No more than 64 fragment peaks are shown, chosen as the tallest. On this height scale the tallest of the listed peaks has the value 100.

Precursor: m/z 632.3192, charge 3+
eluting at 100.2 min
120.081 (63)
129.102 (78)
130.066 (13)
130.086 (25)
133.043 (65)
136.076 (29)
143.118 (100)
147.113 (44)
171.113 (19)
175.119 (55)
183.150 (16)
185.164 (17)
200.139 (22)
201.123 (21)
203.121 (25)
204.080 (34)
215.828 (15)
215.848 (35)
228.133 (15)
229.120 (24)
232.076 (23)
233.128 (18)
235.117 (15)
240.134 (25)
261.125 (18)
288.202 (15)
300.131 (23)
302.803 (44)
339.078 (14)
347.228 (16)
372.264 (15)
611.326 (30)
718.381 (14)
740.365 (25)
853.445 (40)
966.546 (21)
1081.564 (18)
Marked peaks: 175.12 y1, 288.20 y2, 611.33 y5, 740.37 y6, 853.45 y7, 966.55 y8, 1081.56 y9, 171.11 b2, 229.12 y4-NH3++, 143.12 a2, 300.13 internal ANN, 133.04 imm(C(cam))
Rank 1: GIC[Carbamidomethyl]AANNLDILEHGELR
ID confidence: high
Next best: none close
Chemical formula: C79H131N25O27S | Theoretical neutral mass: 1893.9367 Da | Mass error: -0.5 ppm | Share of listed intensity explained: 40% | Bond coverage: 8 of 16 | From protein: Membrane protein (Ccm1 protein) (ccm, B4F0H9) | Precursor neutral mass: 1893.936 Da | Order not fixed by the main ion series: G1-I2, C3-L8, H13-E15

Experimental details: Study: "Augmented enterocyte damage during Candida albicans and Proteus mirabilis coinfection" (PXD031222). Organisms in this study: Candida albicans and Proteus mirabilis HI4320. Experimental condition: strain: HI4320; medium: KBM cell culture medium; treatment: none (unconditioned medium); time: 5 h. For digestion, trypsin was used. Acquisition was done on Q Exactive HF.